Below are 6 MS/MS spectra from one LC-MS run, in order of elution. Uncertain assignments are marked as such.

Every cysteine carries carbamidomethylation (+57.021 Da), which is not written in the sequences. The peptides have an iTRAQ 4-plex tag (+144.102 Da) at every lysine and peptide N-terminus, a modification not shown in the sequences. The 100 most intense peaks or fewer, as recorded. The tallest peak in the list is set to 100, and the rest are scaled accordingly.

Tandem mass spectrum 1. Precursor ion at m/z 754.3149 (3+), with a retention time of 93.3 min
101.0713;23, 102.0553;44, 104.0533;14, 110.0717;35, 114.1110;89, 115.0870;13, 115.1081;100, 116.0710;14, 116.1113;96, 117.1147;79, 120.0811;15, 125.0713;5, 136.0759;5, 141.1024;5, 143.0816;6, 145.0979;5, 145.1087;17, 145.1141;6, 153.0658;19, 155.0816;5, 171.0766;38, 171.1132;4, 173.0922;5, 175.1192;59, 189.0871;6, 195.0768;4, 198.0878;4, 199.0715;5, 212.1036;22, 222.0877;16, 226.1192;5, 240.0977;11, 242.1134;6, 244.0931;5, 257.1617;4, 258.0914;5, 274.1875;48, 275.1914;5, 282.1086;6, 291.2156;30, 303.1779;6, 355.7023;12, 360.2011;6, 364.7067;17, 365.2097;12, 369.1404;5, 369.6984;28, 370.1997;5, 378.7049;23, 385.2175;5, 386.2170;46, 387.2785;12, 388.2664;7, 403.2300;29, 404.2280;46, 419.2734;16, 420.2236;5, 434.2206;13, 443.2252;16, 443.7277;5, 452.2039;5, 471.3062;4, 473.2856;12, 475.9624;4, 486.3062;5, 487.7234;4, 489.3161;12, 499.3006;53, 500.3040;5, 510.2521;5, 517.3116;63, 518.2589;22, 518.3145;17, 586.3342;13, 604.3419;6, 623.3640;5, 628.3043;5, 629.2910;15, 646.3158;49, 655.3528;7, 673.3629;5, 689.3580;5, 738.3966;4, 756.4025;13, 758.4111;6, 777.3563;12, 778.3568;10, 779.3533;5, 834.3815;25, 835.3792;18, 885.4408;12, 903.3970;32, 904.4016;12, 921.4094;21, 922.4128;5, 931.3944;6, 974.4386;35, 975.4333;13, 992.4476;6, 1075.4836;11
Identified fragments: 175.1192 -> y1 | 274.1875 -> y2 | 403.2300 -> y3 | 518.2589 -> y4 | 646.3158 -> y5 | 777.3563 -> y6 | 834.3815 -> y7 | 303.1779 -> b2 | 404.2280 -> b3 | 517.3116 -> b4 | 604.3419 -> b5 | 257.1617 -> y2-17 | 385.2175 -> y3-18 | 628.3043 -> y5-18 | 629.2910 -> y5-17 | 903.3970 -> y8-98 | 452.2039 -> y8-98(2+) | 974.4386 -> y9-98 | 487.7234 -> y9-98(2+) | 1075.4836 -> y10-98 | 386.2170 -> b3-18 | 499.3006 -> b4-18 | 586.3342 -> b5-18 | 673.3629 -> b6-98 | 489.3161 -> a4 | 145.0979 -> AT-28 internal | 155.0816 -> AT-18 internal | 171.0766 -> ST-18 internal | 173.0922 -> AT internal | 189.0871 -> ST internal | 244.0931 -> QD internal | 101.0713 -> immonium Q | 102.0553 -> immonium E | 104.0533 -> immonium M | 145.1087 -> cleaved tag | 114.1110 -> reporter ion | 115.1081 -> reporter ion | 116.1113 -> reporter ion | 117.1147 -> reporter ion | 275.1914 -> y2 M+1 | 500.3040 -> b4-18 M+1 | 518.3145 -> b4 M+1 | 778.3568 -> y6 M+1 | 779.3533 -> y6 M+2 | 835.3792 -> y7 M+1 | 904.4016 -> y8-98 M+1 | 975.4333 -> y9-98 M+1
Sequence: SATLSS(+79.97)TESTAS(+79.97)GMQDEVR [low, 50%] / SATLSST(+79.97)ESTAS(+79.97)GMQDEVR [very low, 15%] / SATLSS(+79.97)TEST(+79.97)ASGMQDEVR [very low, 10%] / SATLSSTES(+79.97)TAS(+79.97)GMQDEVR [very low, 10%]
The peaks do not settle the modification site.
Protein match: A-kinase anchor protein 12 (Akap12, Q9WTQ5)

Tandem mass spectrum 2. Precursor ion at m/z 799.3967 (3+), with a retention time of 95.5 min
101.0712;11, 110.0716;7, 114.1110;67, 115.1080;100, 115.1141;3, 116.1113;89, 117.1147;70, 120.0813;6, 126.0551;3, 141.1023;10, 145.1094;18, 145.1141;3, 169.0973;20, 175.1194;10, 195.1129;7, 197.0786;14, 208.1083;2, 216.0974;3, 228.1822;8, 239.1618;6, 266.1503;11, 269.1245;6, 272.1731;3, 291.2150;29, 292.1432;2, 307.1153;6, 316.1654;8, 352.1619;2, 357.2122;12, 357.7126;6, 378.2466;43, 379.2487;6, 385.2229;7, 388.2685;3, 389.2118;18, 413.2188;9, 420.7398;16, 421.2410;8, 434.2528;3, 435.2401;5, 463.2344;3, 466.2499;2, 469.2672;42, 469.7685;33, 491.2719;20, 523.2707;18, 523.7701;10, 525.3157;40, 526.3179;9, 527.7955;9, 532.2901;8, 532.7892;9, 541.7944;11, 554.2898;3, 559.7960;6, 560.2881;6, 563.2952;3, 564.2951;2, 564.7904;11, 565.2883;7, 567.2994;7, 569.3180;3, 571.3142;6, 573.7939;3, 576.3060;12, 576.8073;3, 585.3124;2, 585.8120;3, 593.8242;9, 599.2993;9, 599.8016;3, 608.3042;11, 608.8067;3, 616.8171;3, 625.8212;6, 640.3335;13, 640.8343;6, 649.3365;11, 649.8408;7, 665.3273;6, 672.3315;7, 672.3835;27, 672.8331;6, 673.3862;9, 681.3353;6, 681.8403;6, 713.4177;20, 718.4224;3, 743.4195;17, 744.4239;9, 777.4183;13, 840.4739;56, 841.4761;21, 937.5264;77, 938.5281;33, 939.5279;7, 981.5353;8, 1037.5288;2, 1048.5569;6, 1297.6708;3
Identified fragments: 291.2150 -> y1 | 378.2466 -> y2 | 525.3157 -> y3 | 672.3835 -> y4 | 743.4195 -> y5 | 840.4739 -> y6 | 420.7398 -> y6(2+) | 937.5264 -> y7 | 469.2672 -> y7(2+) | 292.1432 -> b1 | 1048.5569 -> y8-17 | 777.4183 -> b5-98 | 389.2118 -> b5-98(2+) | 466.2499 -> b7-98(2+) | 523.2707 -> b8-98(2+) | 573.7939 -> b9-98(2+) | 681.3353 -> b11-98(2+) | 141.1023 -> PA-28 internal | 169.0973 -> PA internal | 195.1129 -> PP internal | 216.0974 -> NT internal | 266.1503 -> PPA internal | 269.1245 -> PGN internal | 316.1654 -> PAF internal | 413.2188 -> PPAF internal | 463.2344 -> PAFF internal | 560.2881 -> PPAFF internal | 101.0712 -> immonium Q | 120.0813 -> immonium F | 145.1094 -> cleaved tag | 114.1110 -> reporter ion | 115.1080 -> reporter ion | 115.1141 -> reporter ion | 116.1113 -> reporter ion | 117.1147 -> reporter ion | 379.2487 -> y2 M+1 | 421.2410 -> y6(2+) M+1 | 469.7685 -> y7(2+) M+1 | 523.7701 -> b8-98(2+) M+1 | 526.3179 -> y3 M+1 | 673.3862 -> y4 M+1 | 681.8403 -> b11-98(2+) M+1 | 744.4239 -> y5 M+1 | 841.4761 -> y6 M+1 | 938.5281 -> y7 M+1 | 939.5279 -> y7 M+2
Sequence: M(+15.99)GSKS(+79.97)PGNTSQPPAFFSK [high, 98%]
PTMs: oxidation on M1 and phosphorylation on S5; Mass error: +3.1 ppm; Matched intensity: 74%; Protein match: Nuclear receptor corepressor 2 (Ncor2, Q9WU42)

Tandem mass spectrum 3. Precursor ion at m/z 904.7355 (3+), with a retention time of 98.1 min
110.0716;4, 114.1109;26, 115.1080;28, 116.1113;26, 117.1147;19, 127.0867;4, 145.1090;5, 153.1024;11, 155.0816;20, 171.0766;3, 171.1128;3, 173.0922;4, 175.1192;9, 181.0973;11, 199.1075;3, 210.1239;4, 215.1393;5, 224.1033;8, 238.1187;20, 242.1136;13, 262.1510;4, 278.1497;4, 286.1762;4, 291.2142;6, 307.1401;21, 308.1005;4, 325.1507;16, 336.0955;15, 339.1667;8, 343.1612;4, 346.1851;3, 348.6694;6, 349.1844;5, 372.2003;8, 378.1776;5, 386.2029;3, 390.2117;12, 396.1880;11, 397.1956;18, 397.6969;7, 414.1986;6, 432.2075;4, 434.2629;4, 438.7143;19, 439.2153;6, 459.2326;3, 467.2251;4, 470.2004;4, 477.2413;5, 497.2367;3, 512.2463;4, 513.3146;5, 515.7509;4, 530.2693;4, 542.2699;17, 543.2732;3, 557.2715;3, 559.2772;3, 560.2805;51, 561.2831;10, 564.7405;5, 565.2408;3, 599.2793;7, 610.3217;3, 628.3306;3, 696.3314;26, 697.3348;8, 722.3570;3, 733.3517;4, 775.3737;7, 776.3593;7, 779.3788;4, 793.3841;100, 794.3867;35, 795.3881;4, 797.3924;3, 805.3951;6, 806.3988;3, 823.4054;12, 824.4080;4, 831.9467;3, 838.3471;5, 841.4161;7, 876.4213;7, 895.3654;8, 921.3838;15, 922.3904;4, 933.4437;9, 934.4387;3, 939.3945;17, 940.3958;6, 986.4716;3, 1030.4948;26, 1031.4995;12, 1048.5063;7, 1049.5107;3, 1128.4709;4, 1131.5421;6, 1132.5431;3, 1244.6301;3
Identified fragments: 175.1192 -> y1 | 262.1510 -> y2 | 349.1844 -> y3 | 512.2463 -> y4 | 599.2793 -> y5 | 696.3314 -> y6 | 348.6694 -> y6(2+) | 793.3841 -> y7 | 397.1956 -> y7(2+) | 1128.4709 -> y10 | 564.7405 -> y10(2+) | 390.2117 -> b3 | 477.2413 -> b4 | 775.3737 -> y7-18 | 776.3593 -> y7-17 | 876.4213 -> y8-98 | 438.7143 -> y8-98(2+) | 933.4437 -> y9-98 | 467.2251 -> y9-98(2+) | 1030.4948 -> y10-98 | 515.7509 -> y10-98(2+) | 1131.5421 -> y11-98 | 1244.6301 -> y12-98 | 372.2003 -> b3-18 | 459.2326 -> b4-18 | 560.2805 -> b5-98 | 838.3471 -> b7-18 | 939.3945 -> b8-18 | 127.0867 -> PG-28 internal | 155.0816 -> PG internal | 171.1128 -> PT-28 internal | 173.0922 -> TA internal | 181.0973 -> PT-18 internal | 199.1075 -> PT internal | 215.1393 -> IT internal | 224.1033 -> PGS-18 internal | 242.1136 -> PGS internal | 286.1762 -> TAI internal | 336.0955 -> PGT(+79.97) internal | 343.1612 -> TPGS internal | 414.1986 -> PGSTA internal | 145.1090 -> cleaved tag | 114.1109 -> reporter ion | 115.1080 -> reporter ion | 116.1113 -> reporter ion | 117.1147 -> reporter ion | 397.6969 -> y7(2+) M+1 | 439.2153 -> y8-98(2+) M+1 | 561.2831 -> b5-98 M+1 | 565.2408 -> y10(2+) M+1 | 697.3348 -> y6 M+1 | 794.3867 -> y7 M+1 | 795.3881 -> y7 M+2 | 934.4387 -> y9-98 M+1 | 940.3958 -> b8-18 M+1 | 1031.4995 -> y10-98 M+1 | 1132.5431 -> y11-98 M+1
Sequence: SGTST(+79.97)PTTPGSTAITPGT(+79.97)PPSYSSR [fairly high, 95%]
PTMs: phosphorylation on T5 and phosphorylation on T18; Mass error: -0.1 ppm; Matched intensity: 72%; Protein match: Microtubule-associated protein 2 (Map2, P20357)

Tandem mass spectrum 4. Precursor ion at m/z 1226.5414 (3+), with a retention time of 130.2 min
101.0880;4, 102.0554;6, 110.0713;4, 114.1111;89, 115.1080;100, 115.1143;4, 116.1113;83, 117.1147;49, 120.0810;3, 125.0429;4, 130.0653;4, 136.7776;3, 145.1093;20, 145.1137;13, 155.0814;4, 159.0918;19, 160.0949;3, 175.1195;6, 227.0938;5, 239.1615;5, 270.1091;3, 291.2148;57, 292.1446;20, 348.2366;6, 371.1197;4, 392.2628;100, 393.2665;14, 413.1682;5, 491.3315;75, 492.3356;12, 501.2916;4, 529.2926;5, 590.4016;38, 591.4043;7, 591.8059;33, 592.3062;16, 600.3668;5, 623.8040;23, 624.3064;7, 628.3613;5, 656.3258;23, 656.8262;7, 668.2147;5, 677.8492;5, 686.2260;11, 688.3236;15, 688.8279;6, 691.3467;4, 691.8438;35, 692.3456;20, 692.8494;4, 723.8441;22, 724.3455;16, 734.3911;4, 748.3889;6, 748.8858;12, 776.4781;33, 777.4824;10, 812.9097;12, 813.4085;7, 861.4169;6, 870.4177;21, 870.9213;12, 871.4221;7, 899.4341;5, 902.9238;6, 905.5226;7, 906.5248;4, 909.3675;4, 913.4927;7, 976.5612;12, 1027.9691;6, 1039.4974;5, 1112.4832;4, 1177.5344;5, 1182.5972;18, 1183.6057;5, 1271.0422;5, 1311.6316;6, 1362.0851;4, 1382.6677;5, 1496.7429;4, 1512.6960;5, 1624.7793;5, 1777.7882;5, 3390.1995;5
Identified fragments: 291.2148 -> y1 | 392.2628 -> y2 | 491.3315 -> y3 | 590.4016 -> y4 | 776.4781 -> y5 | 905.5226 -> y6 | 976.5612 -> y7 | 292.1446 -> b1 | 623.8040 -> b10(2+) | 688.3236 -> b11(2+) | 723.8441 -> b12(2+) | 529.2926 -> b4-64 | 628.3613 -> b5-64 | 1182.5972 -> b10-64 | 155.0814 -> GP internal | 270.1091 -> GPD internal | 413.1682 -> PDEA internal | 102.0554 -> immonium E | 120.0810 -> immonium F | 159.0918 -> immonium W | 145.1093 -> cleaved tag | 114.1111 -> reporter ion | 115.1080 -> reporter ion | 115.1143 -> reporter ion | 116.1113 -> reporter ion | 117.1147 -> reporter ion | 160.0949 -> immonium W M+1 | 393.2665 -> y2 M+1 | 492.3356 -> y3 M+1 | 591.4043 -> y4 M+1 | 624.3064 -> b10(2+) M+1 | 688.8279 -> b11(2+) M+1 | 724.3455 -> b12(2+) M+1 | 777.4824 -> y5 M+1 | 906.5248 -> y6 M+1 | 1183.6057 -> b10-64 M+1
Sequence: M(+15.99)GPFVERGPDEAIEDGEEGS(+79.97)EDDAEWVVTK [fairly high, 90%]
PTMs: oxidation on M1 and phosphorylation on S20; Mass error: +0.4 ppm; Matched intensity: 69%; Protein match: EH domain-containing protein 2 (Ehd2, Q8BH64)

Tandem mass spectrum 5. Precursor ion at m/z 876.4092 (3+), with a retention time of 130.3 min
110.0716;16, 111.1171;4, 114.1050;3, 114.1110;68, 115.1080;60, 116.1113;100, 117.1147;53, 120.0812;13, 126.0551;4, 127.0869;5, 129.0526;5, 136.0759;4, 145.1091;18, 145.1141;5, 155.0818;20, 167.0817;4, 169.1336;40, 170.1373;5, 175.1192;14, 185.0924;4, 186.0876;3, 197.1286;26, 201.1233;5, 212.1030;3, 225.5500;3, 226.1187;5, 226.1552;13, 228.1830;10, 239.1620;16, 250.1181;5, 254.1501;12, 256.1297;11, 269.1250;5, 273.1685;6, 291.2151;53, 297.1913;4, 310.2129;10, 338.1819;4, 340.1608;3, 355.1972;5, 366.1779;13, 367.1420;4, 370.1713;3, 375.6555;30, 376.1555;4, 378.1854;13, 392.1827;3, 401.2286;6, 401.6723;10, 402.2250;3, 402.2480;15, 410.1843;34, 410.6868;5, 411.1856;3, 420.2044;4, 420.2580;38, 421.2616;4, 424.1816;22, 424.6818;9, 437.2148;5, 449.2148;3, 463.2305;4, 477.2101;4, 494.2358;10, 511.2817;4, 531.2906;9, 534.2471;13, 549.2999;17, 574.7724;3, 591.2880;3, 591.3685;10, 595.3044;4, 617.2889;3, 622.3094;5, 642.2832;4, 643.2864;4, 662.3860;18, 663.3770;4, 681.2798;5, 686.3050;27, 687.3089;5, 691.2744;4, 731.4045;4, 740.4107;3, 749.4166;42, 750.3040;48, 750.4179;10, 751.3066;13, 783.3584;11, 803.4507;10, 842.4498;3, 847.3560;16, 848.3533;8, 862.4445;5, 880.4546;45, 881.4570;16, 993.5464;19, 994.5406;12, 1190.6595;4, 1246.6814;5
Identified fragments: 291.2151 -> y1 | 420.2580 -> y2 | 549.2999 -> y3 | 662.3860 -> y4 | 749.4166 -> y5 | 880.4546 -> y6 | 993.5464 -> y7 | 1246.6814 -> y10 | 273.1685 -> b1 | 420.2044 -> b2 | 534.2471 -> b3 | 681.2798 -> b4 | 402.2480 -> y2-18 | 531.2906 -> y3-18 | 731.4045 -> y5-18 | 862.4445 -> y6-18 | 750.3040 -> b5-98 | 847.3560 -> b6-98 | 226.1187 -> AGP internal | 254.1501 -> GPV internal | 269.1250 -> PGN internal | 310.2129 -> PVI internal | 340.1608 -> PGNA internal | 366.1779 -> PPGN internal | 437.2148 -> PPGNA internal | 463.2305 -> PPPGN internal | 494.2358 -> PPGNAG internal | 145.1091 -> cleaved tag | 114.1050 -> reporter ion | 114.1110 -> reporter ion | 115.1080 -> reporter ion | 116.1113 -> reporter ion | 117.1147 -> reporter ion | 421.2616 -> y2 M+1 | 750.4179 -> y5 M+1 | 751.3066 -> b5-98 M+1 | 848.3533 -> b6-98 M+1 | 881.4570 -> y6 M+1
Sequence: QM(+15.99)NM(+15.99)S(+79.97)PPPGNAGPVIMSLEEK [high, 99%]
PTMs: oxidation on M2, oxidation on M4 and phosphorylation on S5; Mass error: -1.1 ppm; Matched intensity: 59%

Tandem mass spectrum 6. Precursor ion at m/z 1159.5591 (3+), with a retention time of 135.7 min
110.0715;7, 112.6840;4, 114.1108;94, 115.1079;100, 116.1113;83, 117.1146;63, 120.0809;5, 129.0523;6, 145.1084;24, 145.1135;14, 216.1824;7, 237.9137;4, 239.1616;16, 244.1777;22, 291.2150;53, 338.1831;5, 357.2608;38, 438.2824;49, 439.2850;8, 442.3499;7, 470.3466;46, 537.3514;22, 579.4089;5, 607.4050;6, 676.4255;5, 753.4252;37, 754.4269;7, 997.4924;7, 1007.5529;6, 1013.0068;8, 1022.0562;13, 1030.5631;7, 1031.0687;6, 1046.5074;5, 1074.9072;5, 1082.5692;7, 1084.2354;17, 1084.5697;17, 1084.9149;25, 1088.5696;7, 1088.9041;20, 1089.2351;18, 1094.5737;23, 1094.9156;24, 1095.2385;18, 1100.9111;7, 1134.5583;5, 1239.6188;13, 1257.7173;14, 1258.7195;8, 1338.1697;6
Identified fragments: 291.2150 -> y1 | 438.2824 -> y2 | 537.3514 -> y3 | 753.4252 -> y5 | 997.4924 -> y7 | 1239.6188 -> y9 | 244.1777 -> b1 | 357.2608 -> b2 | 470.3466 -> b3 | 607.4050 -> b4 | 1013.0068 -> y16-17(2+) | 676.4255 -> b5-98 | 216.1824 -> a1 | 442.3499 -> a3 | 579.4089 -> a4 | 110.0715 -> immonium H | 120.0809 -> immonium F | 145.1084 -> cleaved tag | 114.1108 -> reporter ion | 115.1079 -> reporter ion | 116.1113 -> reporter ion | 117.1146 -> reporter ion | 439.2850 -> y2 M+1 | 754.4269 -> y5 M+1
Sequence: VLLHS(+79.97)PGRPSS(+79.97)PRFSSLDLEEDSEVFK [very low, 25%] / VLLHS(+79.97)PGRPSSPRFS(+79.97)SLDLEEDSEVFK [very low, 15%] / VLLHS(+79.97)PGRPSSPRFSS(+79.97)LDLEEDSEVFK [very low, 15%] / VLLHSPGRPSS(+79.97)PRFS(+79.97)SLDLEEDSEVFK [very low, 10%]
The peaks do not settle the modification site.

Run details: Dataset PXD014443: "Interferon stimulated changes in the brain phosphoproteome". This sample is of Mus musculus origin. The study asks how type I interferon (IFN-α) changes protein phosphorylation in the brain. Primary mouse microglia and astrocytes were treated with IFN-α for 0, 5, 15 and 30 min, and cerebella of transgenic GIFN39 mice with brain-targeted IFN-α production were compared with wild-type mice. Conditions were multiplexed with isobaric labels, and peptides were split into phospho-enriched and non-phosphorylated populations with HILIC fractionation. Proteins were cut into peptides with trypsin. These spectra were measured on Q Exactive.